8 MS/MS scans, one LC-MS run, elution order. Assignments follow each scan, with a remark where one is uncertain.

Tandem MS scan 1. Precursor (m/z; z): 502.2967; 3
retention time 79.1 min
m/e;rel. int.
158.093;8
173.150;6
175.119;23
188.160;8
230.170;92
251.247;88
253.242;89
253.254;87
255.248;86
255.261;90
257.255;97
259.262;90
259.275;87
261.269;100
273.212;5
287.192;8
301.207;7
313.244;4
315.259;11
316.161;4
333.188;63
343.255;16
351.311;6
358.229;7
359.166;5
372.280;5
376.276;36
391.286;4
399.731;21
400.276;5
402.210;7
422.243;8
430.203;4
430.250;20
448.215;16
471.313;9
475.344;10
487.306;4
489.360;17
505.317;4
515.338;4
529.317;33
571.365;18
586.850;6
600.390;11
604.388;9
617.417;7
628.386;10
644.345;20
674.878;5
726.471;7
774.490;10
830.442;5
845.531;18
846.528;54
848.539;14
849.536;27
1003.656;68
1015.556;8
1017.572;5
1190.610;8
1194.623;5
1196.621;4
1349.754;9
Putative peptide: (+229.16)-ILDEK(+229.16)N(+0.98)GTR 0.70; alternatively anything else 0.30
Peak assignments: 230.17 intact tag, 333.19 y3, 175.12 y1, 571.37 b3, 448.22 y4, 343.26 b1, 315.26 a1, 158.09 y1-NH3, 586.85 b6 2+, 430.20 y4-H2O, 316.16 y3-NH3

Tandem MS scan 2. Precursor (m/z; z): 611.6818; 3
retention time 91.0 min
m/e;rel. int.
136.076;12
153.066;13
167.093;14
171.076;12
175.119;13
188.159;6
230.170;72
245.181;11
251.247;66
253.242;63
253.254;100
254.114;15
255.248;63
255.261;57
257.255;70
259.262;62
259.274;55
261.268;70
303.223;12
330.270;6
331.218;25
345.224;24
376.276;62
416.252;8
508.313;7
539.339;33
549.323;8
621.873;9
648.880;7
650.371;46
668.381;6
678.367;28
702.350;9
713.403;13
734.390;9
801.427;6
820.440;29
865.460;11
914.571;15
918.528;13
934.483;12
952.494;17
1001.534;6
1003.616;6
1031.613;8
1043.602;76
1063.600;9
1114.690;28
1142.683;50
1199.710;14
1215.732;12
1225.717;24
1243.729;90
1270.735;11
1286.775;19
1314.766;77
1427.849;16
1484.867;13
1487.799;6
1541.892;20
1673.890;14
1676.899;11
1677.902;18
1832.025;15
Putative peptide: (+229.16)-EK(+229.16)DSLVNAGDLGR selected as M+1 0.60; alternatively anything else 0.40
Peak assignments: 230.17 intact tag, 331.22 a1, 345.22 y3, 1832.03 prec, 918.53 b4, 175.12 y1, 702.35 y7, 1031.61 b5, 416.25 b3 2+, 1001.53 y10, 1487.80 b10, 1003.62 a5, 801.43 y8

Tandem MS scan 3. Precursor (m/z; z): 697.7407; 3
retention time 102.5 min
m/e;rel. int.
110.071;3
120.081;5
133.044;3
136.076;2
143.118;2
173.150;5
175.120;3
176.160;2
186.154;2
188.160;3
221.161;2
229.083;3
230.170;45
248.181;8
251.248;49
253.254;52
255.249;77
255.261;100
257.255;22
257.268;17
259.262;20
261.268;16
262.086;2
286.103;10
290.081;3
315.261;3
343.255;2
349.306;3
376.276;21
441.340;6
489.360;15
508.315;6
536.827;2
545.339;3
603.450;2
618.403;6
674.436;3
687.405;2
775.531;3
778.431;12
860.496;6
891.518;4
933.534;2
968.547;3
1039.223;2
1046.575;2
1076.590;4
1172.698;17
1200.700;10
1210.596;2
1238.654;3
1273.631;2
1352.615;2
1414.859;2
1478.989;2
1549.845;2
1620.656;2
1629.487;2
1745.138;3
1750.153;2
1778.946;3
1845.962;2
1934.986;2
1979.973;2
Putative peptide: none found

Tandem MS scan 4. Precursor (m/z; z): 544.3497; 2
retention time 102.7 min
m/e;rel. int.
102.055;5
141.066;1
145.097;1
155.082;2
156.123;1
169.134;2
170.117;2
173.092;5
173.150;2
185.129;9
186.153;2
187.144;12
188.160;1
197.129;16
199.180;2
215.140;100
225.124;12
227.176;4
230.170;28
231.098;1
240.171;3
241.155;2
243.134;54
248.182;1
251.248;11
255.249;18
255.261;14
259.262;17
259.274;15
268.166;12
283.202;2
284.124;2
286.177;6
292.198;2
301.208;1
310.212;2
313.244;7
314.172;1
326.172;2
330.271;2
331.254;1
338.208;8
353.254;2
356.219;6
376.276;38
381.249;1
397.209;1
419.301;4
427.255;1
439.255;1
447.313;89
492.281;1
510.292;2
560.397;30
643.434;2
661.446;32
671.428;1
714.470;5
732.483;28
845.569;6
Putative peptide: ELLATIAK(+229.16) 0.99
Peak assignments: 215.14 a2, 447.31 y2, 243.13 b2, 376.28 y1, 661.45 y4, 560.40 y3, 732.48 y5, 230.17 intact tag, 225.12 b2-H2O, 268.17 LAT-H2O internal, 185.13 LA internal, 338.21 b3-H2O, 845.57 y6, 286.18 LAT internal, 356.22 b3, 714.47 y5-H2O, 102.06 a1, 173.09 AT internal, 227.18 LL internal, 155.08 AT-H2O internal, 199.18 LL-CO internal, 510.29 b5-H2O, 643.43 y4-H2O, 427.26 b4, 145.10 AT-CO internal

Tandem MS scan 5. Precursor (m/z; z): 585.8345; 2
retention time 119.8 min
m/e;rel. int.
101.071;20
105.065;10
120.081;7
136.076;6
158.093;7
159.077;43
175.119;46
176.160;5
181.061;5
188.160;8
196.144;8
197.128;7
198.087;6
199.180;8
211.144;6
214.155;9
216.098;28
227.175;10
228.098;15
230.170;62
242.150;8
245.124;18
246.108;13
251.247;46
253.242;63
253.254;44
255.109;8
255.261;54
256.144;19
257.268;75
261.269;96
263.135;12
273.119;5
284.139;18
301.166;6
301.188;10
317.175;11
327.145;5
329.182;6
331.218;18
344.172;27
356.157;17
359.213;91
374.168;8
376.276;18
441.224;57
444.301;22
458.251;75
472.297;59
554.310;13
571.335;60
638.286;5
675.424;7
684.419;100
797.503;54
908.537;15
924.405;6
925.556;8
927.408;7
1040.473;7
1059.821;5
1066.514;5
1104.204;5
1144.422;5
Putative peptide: TGSQIILPWR 0.99
Peak assignments: 684.42 y5, 458.25 y3, 571.34 y4, 441.22 y3-NH3, 797.50 y6, 175.12 y1, 159.08 b2, 344.17 y2-NH3, 101.07 immonium Q, 356.16 b4-H2O, 908.54 y7-NH3, 228.10 b3-H2O, 554.31 y4-NH3, 246.11 b3, 374.17 b4, 925.56 y7, 255.11 GSQ-H2O internal, 158.09 y1-NH3, 329.18 SQI internal, 273.12 GSQ internal

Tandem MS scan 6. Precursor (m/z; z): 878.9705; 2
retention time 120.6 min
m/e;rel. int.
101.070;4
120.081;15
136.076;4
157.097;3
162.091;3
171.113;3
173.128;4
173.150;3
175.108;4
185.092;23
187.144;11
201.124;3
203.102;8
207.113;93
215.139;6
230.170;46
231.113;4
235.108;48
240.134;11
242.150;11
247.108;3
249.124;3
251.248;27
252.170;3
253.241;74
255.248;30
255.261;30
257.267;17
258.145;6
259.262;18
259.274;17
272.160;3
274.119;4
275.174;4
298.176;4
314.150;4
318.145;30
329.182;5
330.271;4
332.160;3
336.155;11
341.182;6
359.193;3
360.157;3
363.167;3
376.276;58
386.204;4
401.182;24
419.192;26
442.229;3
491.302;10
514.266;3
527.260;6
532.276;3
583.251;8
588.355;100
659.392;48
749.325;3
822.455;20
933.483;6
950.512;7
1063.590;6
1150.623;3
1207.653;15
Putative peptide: SFTTIGSLQYAPDK(+229.16) 0.99
Peak assignments: 588.36 y3, 207.11 a2, 376.28 y1, 659.39 y4, 235.11 b2, 230.17 intact tag, 318.15 b3-H2O, 419.19 b4-H2O, 185.09 TT-H2O internal, 822.46 y5, 120.08 immonium F, 1207.65 y9, 242.15 LQ internal, 187.14 TI-CO internal, 240.13 IGS-H2O internal, 336.16 b3, 491.30 y2, 203.10 TT internal, 950.51 y6, 258.15 IGS internal, 1063.59 y7, 933.48 y6-NH3, 215.14 TI internal, 329.18 SLQ internal, 175.11 TT-CO internal, 136.08 immonium Y, 231.11 FT-H2O internal, 173.13 SL-CO internal, 386.20 GSLQ internal, 101.07 immonium Q, 532.28 b5-H2O, 272.16 TIG internal, 359.19 TIGS internal, 332.16 YAP internal, 201.12 SL internal, 249.12 FT internal, 171.11 IG internal, 1150.62 y8, 363.17 QYA internal

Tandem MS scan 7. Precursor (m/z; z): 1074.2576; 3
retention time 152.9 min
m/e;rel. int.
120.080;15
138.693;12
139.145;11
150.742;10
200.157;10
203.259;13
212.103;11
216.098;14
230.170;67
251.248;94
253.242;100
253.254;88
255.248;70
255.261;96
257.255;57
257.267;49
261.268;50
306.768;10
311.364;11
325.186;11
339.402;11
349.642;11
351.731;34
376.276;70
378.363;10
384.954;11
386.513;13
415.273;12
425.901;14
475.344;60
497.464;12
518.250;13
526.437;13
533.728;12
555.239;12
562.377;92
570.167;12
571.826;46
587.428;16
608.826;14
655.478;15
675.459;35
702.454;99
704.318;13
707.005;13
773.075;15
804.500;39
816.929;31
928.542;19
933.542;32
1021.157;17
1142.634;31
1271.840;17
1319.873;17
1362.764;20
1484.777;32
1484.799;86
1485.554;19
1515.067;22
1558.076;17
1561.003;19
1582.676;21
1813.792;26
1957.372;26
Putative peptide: (+229.16)-K(+229.16)DPEVDNLDFVQTINTQ(+0.98)EISVK(+229.16) 0.85; alternatively (+229.16)-K(+229.16)DPEVDNLDFVQTIN(+0.98)TQEISVK(+229.16) 0.05
Peak assignments for the first candidate: 702.45 b2, 562.38 y3, 1484.80 b9, 376.28 y1, 230.17 intact tag, 475.34 y2, 571.83 b6 2+, 804.50 y5, 675.46 y4, 351.73 b2 2+, 933.54 y6, 1142.63 b6, 1362.76 y10, 928.54 b4, 587.43 b1, 120.08 immonium F, 555.24 PEVDN internal

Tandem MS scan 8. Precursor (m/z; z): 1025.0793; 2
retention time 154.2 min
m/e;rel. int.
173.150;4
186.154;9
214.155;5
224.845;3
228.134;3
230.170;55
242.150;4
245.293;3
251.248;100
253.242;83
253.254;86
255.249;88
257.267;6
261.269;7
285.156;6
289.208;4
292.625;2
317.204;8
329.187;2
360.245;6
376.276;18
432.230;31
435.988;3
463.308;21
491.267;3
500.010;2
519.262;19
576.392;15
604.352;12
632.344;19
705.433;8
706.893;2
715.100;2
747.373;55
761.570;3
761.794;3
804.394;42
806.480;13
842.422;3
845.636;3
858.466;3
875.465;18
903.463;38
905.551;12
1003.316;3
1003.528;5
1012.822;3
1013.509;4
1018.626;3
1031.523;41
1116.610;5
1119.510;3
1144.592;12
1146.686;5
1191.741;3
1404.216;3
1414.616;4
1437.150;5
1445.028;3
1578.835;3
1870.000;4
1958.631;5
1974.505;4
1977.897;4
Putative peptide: (+229.16)-SN(+0.98)SLDGVQIVTELSK(+229.16) 0.99
Peak assignments: 230.17 intact tag, 747.37 b5, 804.39 b6, 1031.52 b8, 903.46 b7, 432.23 b2, 463.31 y2, 632.34 b4, 519.26 b3, 875.47 a7, 376.28 y1, 576.39 y3, 806.48 y5, 905.55 y6, 604.35 a4, 317.20 b1, 705.43 y4, 285.16 GVQ internal, 1146.69 y8, 1003.53 a8, 289.21 a1, 1013.51 b8-H2O, 491.27 a3, 1018.63 y7, 858.47 y14-NH3 2+

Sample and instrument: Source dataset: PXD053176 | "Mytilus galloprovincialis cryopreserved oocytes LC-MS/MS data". The material is from Mytilus galloprovincialis. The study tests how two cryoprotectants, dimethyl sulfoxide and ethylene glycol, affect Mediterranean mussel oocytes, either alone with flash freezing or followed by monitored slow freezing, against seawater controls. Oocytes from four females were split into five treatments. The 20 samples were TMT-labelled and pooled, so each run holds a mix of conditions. Experimental condition: material: oocytes; multiplexed conditions: seawater control, DMSO 1.5 M, ethylene glycol 1.5 M, each cryoprotectant with flash freezing or monitored slow freezing; fraction: 4. Proteins were digested with trypsin. Instrument for these spectra: LTQ Orbitrap Elite.